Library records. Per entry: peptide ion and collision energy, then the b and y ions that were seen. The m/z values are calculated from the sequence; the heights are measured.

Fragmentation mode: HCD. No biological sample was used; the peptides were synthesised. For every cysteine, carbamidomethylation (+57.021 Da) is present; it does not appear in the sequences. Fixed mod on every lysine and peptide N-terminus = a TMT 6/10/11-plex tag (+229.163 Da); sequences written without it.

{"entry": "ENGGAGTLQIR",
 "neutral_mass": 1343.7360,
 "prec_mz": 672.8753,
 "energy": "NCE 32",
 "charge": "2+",
 "masses": [175.119,288.203,359.213,416.262,473.256,529.346,530.277,587.299,658.336,687.415,715.357,758.452,815.473,816.405,872.495,929.489,986.538,1057.548,1170.632],
 "heights": [1000,102,592,61,245,61,102,143,224,122,163,61,82,367,184,265,388,326,143],
 "ann": ["y1","y2","b1","y3","b2","y4","b3","b4","b5","y6","b6","y7","y8","b7","y9","b8","y10","b9","b10"]}

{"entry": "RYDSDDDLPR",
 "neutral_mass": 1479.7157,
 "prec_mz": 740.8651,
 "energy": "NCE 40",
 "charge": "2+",
 "masses": [175.119,272.172,385.256,386.271,433.714,491.227,500.283,548.233,548.741,549.335,605.283,615.310,664.362,751.394,817.369,866.421,932.396,981.448,1095.459,1096.474,1209.558],
 "heights": [600,320,1000,240,50,90,370,30,490,50,20,180,250,40,180,220,30,250,120,610,40],
 "ann": ["y1","y2","y3","b1","b5²⁺","b6²⁺","y4","y9²⁺","b7²⁺","b2","b8²⁺","y5","b3","b4","y7","b5","y8","b6","y9","b7","b8"]}

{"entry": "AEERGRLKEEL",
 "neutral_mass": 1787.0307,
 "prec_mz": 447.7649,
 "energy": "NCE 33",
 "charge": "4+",
 "masses": [132.102,301.207,410.589,430.250,453.603,537.329,559.292],
 "heights": [43,64,85,511,1000,64,43],
 "ann": ["y1","b1","y8³⁺","b2","y9³⁺","y7²⁺","b3"]}

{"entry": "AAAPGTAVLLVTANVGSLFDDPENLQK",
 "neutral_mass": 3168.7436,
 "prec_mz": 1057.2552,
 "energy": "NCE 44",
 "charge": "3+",
 "masses": [301.207,372.244,376.276,443.282,504.334,540.334,597.356,617.418,698.403,731.461,769.441,860.504,868.509,957.557,981.593,1072.584,1094.677,1187.611,1193.745,1334.679],
 "heights": [90,200,260,560,190,20,80,100,240,90,1000,30,620,330,300,40,90,30,30,30],
 "ann": ["b1","b2","y1","b3","y2","b4","b5","y3","b6","y4","b7","y5","b8","y6","b9","y7","b10","y8","b11","y9"]}

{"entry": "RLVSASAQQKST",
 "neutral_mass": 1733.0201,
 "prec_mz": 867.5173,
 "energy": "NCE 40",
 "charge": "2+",
 "masses": [386.271,499.355,564.355,598.424,692.414,764.472,807.988,820.473,843.525,914.562,978.542,1042.621,1136.611,1170.679,1348.763],
 "heights": [1000,170,570,160,270,450,140,180,160,130,200,240,290,250,110],
 "ann": ["b1","b2","y3","b3","y4","b10²⁺","b11²⁺","y5","b6","b7","y7","b8","y9","b9","y11"]}

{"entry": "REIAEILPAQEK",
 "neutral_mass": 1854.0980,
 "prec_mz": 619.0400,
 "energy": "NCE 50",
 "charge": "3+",
 "masses": [193.639,258.161,314.703,350.221,376.276,386.271,414.742,471.285,505.318,514.321,515.314,628.398,633.377,699.435,704.414,828.478,941.562,1054.646],
 "heights": [90,350,170,240,590,250,820,90,380,20,190,160,210,320,280,1000,90,20],
 "ann": ["b1²⁺","b2²⁺","b3²⁺","b4²⁺","y1","b1","b5²⁺","b6²⁺","y2","y7²⁺","b2","b3","y3","b4","y4","b5","b6","b7"]}

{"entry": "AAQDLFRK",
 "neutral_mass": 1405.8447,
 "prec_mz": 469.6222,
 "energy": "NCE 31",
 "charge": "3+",
 "masses": [266.692,301.207,340.226,372.244,376.276,396.768,454.282,500.303,516.295,518.311,553.830,615.330,728.414,875.482],
 "heights": [10,40,20,50,120,1000,20,60,30,20,60,700,90,20],
 "ann": ["y2²⁺","b1","y3²⁺","b2","y1","y4²⁺","y5²⁺","b3","b7²⁺","y6²⁺","y7²⁺","b4","b5","b6"]}

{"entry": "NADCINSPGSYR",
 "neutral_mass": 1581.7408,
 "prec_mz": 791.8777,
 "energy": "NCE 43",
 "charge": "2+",
 "masses": [175.119,338.182,344.213,415.250,425.214,482.236,527.243,530.277,579.289,666.321,690.308,780.363,803.392,893.448,917.435,1004.467,1053.478,1168.505,1239.542,1245.573,1408.636],
 "heights": [750,160,710,300,60,50,30,1000,440,170,640,120,200,70,200,60,340,60,40,10,30],
 "ann": ["y1","y2","b1","b2","y3","y4","y9²⁺","b3","y5","y6","b4","y7","b5","y8","b6","b7","y9","y10","y11","b10","b11"]}

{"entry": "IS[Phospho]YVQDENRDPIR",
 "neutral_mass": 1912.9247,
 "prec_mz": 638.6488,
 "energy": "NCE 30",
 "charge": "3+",
 "masses": [175.119,343.254,385.256,385.717,450.238,500.283,507.752,510.253,571.781,702.847,765.345,772.384,870.414,900.443,1015.470],
 "heights": [240,50,1000,140,200,20,10,20,20,70,260,30,20,10,20],
 "ann": ["y1","b1","y3","y6²⁺","y7²⁺","y4","y8²⁺","b2","y9²⁺","y11²⁺","b10²⁺","b4","b12²⁺","b5","b6"]}

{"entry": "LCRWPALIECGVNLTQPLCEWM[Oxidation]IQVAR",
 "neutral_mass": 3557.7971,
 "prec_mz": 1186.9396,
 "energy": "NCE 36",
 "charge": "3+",
 "masses": [175.119,246.156,330.197,343.254,345.224,473.283,503.285,507.281,563.823,586.367,620.365,659.386,684.887,709.850,733.403,764.902,793.413,842.947,845.465,899.968,919.482,942.518,956.510,1007.034,1013.555,1048.524,1071.063,1126.639,1208.555,1239.723,1321.639,1357.677,1368.766,1418.692,1528.797,1546.750,1585.818,1647.798,1684.886],
 "heights": [112,56,34,90,45,124,34,79,180,112,180,101,191,56,101,180,629,371,101,1000,101,112,225,214,79,124,135,146,90,135,67,34,157,281,34,45,135,45,67],
 "ann": ["y1","y2","b3²⁺","b1","y3","y4","b2","b6²⁺","b7²⁺","y5","b8²⁺","b3","b9²⁺","y11²⁺","y6","b10²⁺","b11²⁺","b12²⁺","b4","b13²⁺","y7","b5","b14²⁺","b15²⁺","b6","y8","b16²⁺","b7","y9","b8","y10","y23²⁺","b9","y11","b10","y12","b11","y13","b12"]}

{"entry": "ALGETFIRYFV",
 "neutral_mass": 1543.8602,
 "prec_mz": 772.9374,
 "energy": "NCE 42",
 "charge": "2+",
 "masses": [265.155,301.207,414.291,471.313,559.332,584.319,600.355,701.403,848.472,945.519,961.556,1244.667],
 "heights": [170,1000,270,110,200,140,620,810,700,250,190,220],
 "ann": ["y2","b1","b2","b3","b8²⁺","y4","b4","b5","b6","y7","b7","y10"]}

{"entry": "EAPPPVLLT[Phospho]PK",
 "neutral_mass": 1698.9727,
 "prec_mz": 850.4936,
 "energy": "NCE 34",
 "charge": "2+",
 "masses": [359.213,376.276,430.250,473.328,527.303,624.355,635.872,820.477,933.561,1046.645,1227.659,1270.737],
 "heights": [280,260,480,1000,150,20,30,90,70,30,20,20],
 "ann": ["b1","y1","b2","y2","b3","b4","y9²⁺","b6","b7","b8","b9","y9"]}

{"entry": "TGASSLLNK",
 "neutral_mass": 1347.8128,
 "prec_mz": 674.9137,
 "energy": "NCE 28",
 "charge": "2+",
 "masses": [331.218,376.276,388.239,459.276,490.319,546.308,603.403,633.341,716.487,746.425,803.519,859.509,890.551,961.588,973.552,1018.609],
 "heights": [760,770,250,650,1000,560,900,540,350,750,400,620,620,240,480,640],
 "ann": ["b1","y1","b2","b3","y2","b4","y3","b5","y4","b6","y5","b7","y6","y7","b8","y8"]}